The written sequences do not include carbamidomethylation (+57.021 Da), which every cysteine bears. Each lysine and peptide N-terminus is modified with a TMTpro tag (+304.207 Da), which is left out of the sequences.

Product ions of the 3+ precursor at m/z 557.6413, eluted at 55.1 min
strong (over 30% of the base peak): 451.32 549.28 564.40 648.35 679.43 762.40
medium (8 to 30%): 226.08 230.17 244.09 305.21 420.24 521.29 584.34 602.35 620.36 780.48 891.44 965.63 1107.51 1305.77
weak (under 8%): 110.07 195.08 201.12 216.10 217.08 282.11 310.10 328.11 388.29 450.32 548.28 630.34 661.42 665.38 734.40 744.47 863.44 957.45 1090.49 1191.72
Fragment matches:
  451.32 y1
  549.28 b2
  648.35 b3
  762.40 b4
  564.40 y2
  679.43 y3
  420.24 b1
  891.44 b5
  780.48 y4
  620.36 a3
  1107.51 b7
  521.29 a2
  244.09 NE internal
  226.08 NE-H2O internal
  305.21 intact tag
  630.34 b3-H2O
  734.40 a4
  863.44 a5
  217.08 TD internal
  1090.49 b7-NH3
  216.10 NE-CO internal
  661.42 y3-H2O
Matches:
#1 DEVNETDLK - 99%
Modified residues: only the fixed ones; Formula: C59[13C]14H121N13[15N]4O26; Monoisotopic mass: 1669.9020 Da; Bonds covered: 8 of 8; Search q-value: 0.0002; Neutral mass: 1669.902 Da; Order not shown by the fragments: none

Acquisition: Sample organism: Rattus norvegicus. Conditions of this sample: material: hippocampus; time: young adult (8 weeks old at start); tmt mix: ethanol gavage and water gavage rats; fraction: 9. Protease for the digest: trypsin. For these measurements the instrument was Q Exactive HF.